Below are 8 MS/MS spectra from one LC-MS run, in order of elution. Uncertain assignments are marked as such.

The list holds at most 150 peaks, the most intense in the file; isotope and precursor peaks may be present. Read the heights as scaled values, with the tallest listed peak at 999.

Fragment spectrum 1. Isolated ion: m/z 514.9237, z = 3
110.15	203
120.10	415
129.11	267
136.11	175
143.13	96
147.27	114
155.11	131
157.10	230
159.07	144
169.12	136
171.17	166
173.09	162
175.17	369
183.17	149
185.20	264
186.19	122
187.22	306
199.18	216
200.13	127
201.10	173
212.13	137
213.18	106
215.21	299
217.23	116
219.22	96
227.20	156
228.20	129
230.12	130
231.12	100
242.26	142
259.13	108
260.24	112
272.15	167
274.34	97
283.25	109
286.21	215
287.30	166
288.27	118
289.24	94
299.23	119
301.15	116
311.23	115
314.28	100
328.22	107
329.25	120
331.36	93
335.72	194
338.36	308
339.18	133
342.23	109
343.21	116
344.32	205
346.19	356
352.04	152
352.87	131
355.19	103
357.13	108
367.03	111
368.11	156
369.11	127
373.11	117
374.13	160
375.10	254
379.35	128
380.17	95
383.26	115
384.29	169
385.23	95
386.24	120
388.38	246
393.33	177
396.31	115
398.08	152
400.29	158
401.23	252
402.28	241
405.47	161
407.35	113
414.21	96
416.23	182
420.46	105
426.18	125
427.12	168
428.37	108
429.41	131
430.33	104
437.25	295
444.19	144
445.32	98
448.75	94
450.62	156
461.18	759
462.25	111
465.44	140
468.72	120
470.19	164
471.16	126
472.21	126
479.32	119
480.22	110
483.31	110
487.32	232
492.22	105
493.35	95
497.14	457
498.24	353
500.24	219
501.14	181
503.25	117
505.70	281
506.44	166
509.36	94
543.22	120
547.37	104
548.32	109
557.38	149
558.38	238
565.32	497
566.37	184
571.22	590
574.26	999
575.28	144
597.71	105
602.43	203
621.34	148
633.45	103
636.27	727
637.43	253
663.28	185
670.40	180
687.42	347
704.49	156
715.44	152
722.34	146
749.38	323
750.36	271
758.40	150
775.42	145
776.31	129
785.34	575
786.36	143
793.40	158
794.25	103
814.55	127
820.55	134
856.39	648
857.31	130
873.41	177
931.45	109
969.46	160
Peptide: M(ox)LQE(-h2o)AVDALLDNGR (prob. 80%); something else (prob. 20%)
Interpreted peaks:
y5	574.26
y4	461.18
b8	856.39
b5	571.22
b7	785.34
a1	120.10
y1	175.17
y3	346.19
y6	687.42
y8++	437.25
b4	500.24
y8	873.41
b7++	393.33
b9	969.46
y7	758.40
y5 iso1	575.28
b7 iso1	786.36
b8 iso1	857.31
y4 iso1	462.25

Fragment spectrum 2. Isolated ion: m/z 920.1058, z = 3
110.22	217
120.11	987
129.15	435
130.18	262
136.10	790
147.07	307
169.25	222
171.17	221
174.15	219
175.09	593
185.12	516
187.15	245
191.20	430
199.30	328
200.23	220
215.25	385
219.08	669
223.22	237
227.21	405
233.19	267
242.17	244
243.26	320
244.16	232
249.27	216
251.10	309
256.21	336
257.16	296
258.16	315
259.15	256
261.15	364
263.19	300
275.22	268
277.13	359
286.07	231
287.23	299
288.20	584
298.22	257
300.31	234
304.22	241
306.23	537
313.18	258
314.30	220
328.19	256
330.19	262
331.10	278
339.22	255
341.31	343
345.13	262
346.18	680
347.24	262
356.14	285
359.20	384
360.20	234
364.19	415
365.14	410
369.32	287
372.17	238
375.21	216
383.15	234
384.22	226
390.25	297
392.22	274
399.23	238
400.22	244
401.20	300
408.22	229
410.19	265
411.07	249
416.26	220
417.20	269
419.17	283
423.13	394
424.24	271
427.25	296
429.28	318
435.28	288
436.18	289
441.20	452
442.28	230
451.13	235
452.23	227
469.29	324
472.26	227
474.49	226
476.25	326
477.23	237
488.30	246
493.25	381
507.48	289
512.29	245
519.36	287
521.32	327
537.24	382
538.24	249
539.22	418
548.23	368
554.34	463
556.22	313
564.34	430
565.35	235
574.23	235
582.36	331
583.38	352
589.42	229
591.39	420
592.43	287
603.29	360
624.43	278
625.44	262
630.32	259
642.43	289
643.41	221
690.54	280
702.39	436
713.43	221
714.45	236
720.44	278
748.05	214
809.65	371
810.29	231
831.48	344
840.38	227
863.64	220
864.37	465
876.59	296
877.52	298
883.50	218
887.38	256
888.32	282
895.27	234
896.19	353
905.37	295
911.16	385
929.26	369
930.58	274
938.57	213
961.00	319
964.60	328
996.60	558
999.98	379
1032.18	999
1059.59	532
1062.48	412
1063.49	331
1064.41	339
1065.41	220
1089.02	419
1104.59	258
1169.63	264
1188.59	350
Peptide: FASYLIAAIQQATGGHC(cam)STSEAM(ox)AQK selected as M+1 (prob. 99%)
Interpreted peaks:
y20++	1032.18
imm(F)	120.11
imm(Y)	136.10
y3	346.18
b2	219.08
y19++	996.60
b3	306.23
y1-H2O	129.15
a2	191.20
y5	564.34
y4	493.25
b5	582.36
b4	469.29
y18++	961.00
y1	147.07
y13++	690.54
y2	275.22
y3-H2O	328.19
y16++	840.38
imm(H)	110.22

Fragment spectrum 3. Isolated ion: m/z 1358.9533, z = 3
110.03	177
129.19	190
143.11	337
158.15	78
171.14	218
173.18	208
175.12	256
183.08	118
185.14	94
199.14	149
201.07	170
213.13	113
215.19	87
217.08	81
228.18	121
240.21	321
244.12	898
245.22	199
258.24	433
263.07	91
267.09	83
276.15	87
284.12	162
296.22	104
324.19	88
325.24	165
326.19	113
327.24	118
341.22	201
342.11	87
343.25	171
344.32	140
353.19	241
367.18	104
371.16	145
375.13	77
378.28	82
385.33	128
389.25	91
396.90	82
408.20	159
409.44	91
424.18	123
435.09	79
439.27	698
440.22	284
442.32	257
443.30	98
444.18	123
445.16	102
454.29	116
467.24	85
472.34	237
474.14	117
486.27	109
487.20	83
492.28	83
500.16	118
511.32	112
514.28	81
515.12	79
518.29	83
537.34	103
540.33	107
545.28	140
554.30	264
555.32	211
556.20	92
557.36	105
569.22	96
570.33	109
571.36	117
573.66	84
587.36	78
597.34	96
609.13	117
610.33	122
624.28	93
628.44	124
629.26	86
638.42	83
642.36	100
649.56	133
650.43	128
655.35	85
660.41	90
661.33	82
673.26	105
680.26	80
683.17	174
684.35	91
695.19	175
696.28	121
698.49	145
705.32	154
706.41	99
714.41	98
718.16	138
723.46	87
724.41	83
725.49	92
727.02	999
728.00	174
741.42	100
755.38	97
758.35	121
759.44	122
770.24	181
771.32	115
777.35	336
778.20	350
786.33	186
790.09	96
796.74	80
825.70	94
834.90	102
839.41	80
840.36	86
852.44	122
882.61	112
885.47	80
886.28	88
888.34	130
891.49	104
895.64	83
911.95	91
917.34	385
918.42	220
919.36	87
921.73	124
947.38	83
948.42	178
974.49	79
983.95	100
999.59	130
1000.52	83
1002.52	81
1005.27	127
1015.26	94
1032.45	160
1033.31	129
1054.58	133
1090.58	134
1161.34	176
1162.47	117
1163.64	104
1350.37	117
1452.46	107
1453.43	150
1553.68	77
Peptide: GISITTSVM(ox)QFPYHDC(cam)LVNLLDTPGHEDFSEDTYR selected as M+1 (prob. 95%)
Interpreted peaks:
y12++	727.02
y3	439.27
b3	258.24
y7	917.34
a2	143.11
y13++	777.35
b3-H2O	240.21
y3 iso1	440.22
y4	554.30
y1	175.12
b5	472.34
y7 iso1	918.42
b2	171.14
imm(H)	110.03
y8	1032.45
b19++	1090.58
y18++	1054.58
y8 iso1	1033.31
y17++	1005.27
b8	759.44
b5-H2O	454.29
b8-H2O or y19+++	741.42
b17++	983.95
b7-H2O	642.36
b14++	790.09
b7	660.41
y1-NH3	158.15
y13	1553.68

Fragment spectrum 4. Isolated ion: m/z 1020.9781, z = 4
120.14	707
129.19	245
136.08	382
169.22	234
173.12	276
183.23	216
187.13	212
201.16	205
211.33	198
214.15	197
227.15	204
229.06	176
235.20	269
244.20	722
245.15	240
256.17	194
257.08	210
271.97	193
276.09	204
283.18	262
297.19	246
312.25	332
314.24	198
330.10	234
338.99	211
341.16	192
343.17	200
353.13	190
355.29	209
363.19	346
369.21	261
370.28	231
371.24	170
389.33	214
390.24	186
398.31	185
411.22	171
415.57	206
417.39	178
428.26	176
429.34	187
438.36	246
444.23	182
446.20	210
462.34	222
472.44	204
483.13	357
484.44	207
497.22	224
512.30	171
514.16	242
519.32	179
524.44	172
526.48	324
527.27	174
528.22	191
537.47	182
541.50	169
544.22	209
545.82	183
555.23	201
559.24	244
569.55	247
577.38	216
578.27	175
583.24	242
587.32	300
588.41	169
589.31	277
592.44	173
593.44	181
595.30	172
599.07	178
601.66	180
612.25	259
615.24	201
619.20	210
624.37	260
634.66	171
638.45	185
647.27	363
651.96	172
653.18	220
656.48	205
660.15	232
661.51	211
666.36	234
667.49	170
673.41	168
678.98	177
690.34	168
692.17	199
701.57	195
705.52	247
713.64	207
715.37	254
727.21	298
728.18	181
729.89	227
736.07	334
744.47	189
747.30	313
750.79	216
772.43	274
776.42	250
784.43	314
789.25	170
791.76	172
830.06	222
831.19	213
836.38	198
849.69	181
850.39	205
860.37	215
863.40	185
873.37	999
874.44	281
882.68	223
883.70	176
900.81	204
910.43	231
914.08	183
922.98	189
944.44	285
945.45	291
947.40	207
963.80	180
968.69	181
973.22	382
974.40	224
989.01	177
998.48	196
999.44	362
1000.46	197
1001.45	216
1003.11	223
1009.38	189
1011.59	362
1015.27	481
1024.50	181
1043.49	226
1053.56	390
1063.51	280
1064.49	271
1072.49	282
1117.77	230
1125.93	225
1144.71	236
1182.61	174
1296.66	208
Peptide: DKNDNC(cam)IIVC(cam)SIENFDAM(ox)GIHTGDSITVAPAQTLTDK selected as M+1 (prob. 75%); DKNDNC(cam)IIVC(cam)SIEN(deam)FDAM(ox)GIHTGDSITVAPAQTLTDK (prob. 15%)
Interpreted peaks under the best match:
y8	873.37
b2	244.20
imm(F)	120.14
b8	973.22
y3	363.19
b6	747.30
b5	587.32
y9	944.44
b9	1072.49
y8 iso1	874.44
y7	776.42
y6	705.52
y11	1144.71
y10	1043.49
b8 iso1	974.40
y5	577.38
b7	860.37

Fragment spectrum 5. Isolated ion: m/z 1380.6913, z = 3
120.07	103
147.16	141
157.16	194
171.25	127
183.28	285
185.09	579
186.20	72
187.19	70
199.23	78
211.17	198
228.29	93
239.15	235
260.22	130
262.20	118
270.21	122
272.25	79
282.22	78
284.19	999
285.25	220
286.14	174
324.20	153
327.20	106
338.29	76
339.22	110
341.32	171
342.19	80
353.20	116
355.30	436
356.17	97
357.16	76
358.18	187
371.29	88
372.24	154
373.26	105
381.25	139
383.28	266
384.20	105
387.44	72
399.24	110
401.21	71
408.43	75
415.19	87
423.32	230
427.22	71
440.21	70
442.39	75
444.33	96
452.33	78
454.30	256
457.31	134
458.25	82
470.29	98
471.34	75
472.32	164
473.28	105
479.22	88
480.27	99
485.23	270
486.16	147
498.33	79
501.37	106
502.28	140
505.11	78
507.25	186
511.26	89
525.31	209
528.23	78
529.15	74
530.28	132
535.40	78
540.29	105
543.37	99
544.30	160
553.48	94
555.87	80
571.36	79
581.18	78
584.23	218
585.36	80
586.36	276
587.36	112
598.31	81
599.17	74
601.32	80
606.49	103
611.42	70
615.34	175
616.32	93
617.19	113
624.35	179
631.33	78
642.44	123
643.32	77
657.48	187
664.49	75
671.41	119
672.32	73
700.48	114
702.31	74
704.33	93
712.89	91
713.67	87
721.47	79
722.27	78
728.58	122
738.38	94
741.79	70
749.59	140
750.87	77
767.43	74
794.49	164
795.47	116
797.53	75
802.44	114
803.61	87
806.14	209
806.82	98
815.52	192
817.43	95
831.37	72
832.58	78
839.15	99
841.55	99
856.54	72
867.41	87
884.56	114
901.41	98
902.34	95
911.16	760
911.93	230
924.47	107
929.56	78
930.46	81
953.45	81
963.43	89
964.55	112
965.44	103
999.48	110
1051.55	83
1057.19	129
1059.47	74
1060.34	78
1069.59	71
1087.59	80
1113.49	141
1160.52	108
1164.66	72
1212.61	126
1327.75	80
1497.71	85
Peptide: LAVVSTANQDSPLM(ox)GEAISGASGFPILGLDVW(kyn)EHAYYLK (prob. 40%); something else (prob. 60%)
Interpreted peaks:
b3	284.19
y15++	911.16
b2	185.09
a4	355.30
y4	586.36
b4	383.28
y3	423.32
a2	157.16
y5	657.48
b7-H2O	624.35
y6	794.49
y1	147.16
y8	1113.49
y12++	749.59
y2	260.22
y9	1212.61
b7	642.44
b9	884.56
y4 iso1	587.36
b10	999.48
b24++	1160.52
imm(F)	120.07
a6	543.37
b5	470.29
y12	1497.71
y10	1327.75
b6	571.36
b5-H2O	452.33
y10++	664.49
a9	856.54
b11-NH3	1069.59

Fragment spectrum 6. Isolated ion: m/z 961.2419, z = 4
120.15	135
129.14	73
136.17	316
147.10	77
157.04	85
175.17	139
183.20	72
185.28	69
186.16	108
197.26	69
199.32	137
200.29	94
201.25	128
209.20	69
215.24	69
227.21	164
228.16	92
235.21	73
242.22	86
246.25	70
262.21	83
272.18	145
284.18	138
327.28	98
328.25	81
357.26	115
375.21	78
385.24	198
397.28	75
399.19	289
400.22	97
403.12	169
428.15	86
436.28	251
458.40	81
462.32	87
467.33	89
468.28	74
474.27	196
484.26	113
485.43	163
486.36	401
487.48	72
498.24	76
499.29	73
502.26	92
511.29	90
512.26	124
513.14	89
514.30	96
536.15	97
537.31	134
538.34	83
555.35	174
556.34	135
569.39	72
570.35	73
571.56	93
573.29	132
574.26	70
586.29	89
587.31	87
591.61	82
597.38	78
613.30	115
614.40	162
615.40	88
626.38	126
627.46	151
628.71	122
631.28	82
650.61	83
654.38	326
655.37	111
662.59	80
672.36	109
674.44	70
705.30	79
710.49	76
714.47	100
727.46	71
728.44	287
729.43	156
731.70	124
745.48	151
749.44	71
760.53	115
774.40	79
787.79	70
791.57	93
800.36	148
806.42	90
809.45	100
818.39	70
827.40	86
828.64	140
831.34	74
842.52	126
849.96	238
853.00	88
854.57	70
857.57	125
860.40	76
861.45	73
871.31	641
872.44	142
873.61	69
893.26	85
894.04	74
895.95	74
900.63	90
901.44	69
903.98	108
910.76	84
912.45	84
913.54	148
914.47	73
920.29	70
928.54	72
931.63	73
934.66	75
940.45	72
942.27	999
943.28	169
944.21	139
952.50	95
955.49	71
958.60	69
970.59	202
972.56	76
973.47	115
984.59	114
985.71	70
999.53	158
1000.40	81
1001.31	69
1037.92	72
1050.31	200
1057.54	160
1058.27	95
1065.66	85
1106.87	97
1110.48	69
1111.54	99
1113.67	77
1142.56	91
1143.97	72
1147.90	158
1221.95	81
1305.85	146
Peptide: (+26)-TGSITSVQAVYVPADDLTDPSPATTFAHLDATVVLSR (prob. 75%); something else (prob. 25%)
Interpreted peaks:
y18++	942.27
b9	871.31
b5	486.36
b7-H2O	654.38
imm(Y)	136.17
b10	970.59
y20++	1050.31
b4	385.24
y4	474.27
y5-H2O or b6-H2O	555.35
y19++	999.53
y7	745.48
b8	800.36
y25++	1305.85
b3	272.18
b9 iso1	872.44
y1	175.17
imm(F)	120.15
b6 or y5	573.29
y8-H2O	842.52
y3-H2O or a4	357.26
y9	973.47
b7-H2O iso1	655.37
b7	672.36
y21++	1106.87
a2 or y1-H2O	157.04
y2	262.21
y23++	1221.95
y3	375.21
y8	860.40
y7-H2O	727.46
y9-H2O	955.49
y6	674.44
b2	185.28

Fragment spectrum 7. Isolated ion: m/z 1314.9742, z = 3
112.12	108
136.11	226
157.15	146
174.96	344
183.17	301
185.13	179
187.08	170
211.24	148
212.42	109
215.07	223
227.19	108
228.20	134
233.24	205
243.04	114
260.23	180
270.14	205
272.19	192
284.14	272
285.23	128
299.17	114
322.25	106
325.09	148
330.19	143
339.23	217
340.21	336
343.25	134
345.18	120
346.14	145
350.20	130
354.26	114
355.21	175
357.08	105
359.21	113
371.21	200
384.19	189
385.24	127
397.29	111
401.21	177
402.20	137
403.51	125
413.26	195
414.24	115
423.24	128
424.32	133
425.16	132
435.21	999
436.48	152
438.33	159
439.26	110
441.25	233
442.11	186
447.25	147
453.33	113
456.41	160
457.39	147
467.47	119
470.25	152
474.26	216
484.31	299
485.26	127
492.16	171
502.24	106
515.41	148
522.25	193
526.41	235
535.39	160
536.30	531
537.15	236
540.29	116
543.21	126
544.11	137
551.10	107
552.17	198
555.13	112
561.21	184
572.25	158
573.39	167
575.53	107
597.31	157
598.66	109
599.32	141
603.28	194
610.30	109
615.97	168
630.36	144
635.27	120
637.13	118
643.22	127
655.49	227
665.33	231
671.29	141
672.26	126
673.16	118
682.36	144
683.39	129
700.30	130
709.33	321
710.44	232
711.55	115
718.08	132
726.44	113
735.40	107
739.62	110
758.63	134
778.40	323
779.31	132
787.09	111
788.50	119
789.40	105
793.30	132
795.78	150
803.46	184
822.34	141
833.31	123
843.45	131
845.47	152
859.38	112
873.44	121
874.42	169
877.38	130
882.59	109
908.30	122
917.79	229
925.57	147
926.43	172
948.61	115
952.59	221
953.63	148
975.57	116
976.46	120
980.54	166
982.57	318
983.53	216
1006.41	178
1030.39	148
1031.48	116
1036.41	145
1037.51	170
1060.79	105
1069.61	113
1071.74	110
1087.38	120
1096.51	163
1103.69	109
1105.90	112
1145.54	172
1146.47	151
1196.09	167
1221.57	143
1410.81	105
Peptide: VC(cam)PIETPEGPN(deam)IGLINSLSVYAQTNEYGFLETPYR (prob. 15%); VC(cam)PIETPEGPNIGLINSLSVYAQTN(deam)EYGFLETPYR (prob. 10%); VC(cam)PIETPEGPNIGLIN(deam)SLSVYAQTNEYGFLETPYR (prob. 10%); VC(cam)PIETPEGPNIGLINSLSVYAQ(deam)TNEYGFLETPYR (prob. 5%); something else (prob. 60%)
Interpreted peaks under the best match:
y3	435.21
y4	536.30
y1	174.96
y6	778.40
y8	982.57
y4 iso1	537.15
y5	665.33
imm(Y)	136.11
y9	1145.54
b8	926.43
b4	470.25
y9 iso1	1146.47
y7	925.57
y1-H2O	157.15
b6-H2O	682.36
b5	599.32
y6 iso1	779.31
b6	700.30
b3	357.08

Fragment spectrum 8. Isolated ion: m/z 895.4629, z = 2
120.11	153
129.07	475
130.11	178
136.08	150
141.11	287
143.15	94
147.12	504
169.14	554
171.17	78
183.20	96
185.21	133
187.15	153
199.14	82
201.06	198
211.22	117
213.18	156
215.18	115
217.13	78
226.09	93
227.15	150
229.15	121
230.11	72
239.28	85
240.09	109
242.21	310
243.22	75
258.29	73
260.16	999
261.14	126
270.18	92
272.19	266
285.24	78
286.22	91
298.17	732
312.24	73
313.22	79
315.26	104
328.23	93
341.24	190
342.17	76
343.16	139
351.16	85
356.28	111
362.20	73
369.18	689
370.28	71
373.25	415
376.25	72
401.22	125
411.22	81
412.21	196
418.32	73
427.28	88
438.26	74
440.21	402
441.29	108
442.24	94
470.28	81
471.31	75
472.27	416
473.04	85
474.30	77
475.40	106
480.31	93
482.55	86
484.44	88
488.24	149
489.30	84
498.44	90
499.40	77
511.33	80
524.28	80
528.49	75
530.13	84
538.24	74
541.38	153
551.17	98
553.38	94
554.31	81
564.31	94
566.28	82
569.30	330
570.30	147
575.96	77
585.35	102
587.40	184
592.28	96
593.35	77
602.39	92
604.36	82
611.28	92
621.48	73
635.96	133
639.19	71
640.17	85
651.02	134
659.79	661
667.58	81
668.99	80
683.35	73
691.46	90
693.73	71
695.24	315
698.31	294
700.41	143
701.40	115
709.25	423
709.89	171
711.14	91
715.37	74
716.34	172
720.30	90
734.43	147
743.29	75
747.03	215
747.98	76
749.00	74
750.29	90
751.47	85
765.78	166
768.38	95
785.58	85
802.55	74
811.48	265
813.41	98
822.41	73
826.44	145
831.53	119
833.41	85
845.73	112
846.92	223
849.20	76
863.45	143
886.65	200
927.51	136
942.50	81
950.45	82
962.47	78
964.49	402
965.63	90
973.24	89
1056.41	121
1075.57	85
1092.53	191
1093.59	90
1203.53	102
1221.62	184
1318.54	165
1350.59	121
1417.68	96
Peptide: PAEAAEEKTEFDVILK (prob. 99%)
Interpreted peaks:
y2	260.16
b3	298.17
b4	369.18
b12++	659.79
b2	169.14
y1	147.12
y1-H2O	129.07
b13++	709.25
y4	472.27
y3	373.25
b5	440.21
y8	964.49
b6	569.30
y2-H2O	242.21
b7	698.31
a2	141.11
y14++	811.48
y15++	846.92
y13++	747.03
precursor-H2O++	886.65
a5	412.21
y9	1092.53
y5	587.40
y10	1221.62
b12	1318.54
imm(F)	120.11
y6	734.43
b8	826.44
y7	863.45
b9	927.51
b10	1056.41
y11	1350.59
y3-NH3	356.28
b5 iso1	441.29
b11	1203.53
b6-H2O	551.17
b13	1417.68
a3	270.18
y8 iso1	965.63
y9 iso1	1093.59
y9-NH3	1075.57
b4-H2O	351.16
y14-H2O++	802.55
b15++	822.41
b4 iso1	370.28

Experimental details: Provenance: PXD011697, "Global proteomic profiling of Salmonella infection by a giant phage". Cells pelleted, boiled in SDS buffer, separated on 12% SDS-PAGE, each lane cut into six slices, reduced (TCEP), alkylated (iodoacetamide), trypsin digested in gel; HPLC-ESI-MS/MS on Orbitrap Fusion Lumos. Sample conditions: organism: Salmonella enterica serovar Typhimurium; material: cells; medium: M9CA medium with glucose. Digestion was done with trypsin. These spectra were measured on Orbitrap Fusion Lumos. Fragment tolerance: 0.5 m/z.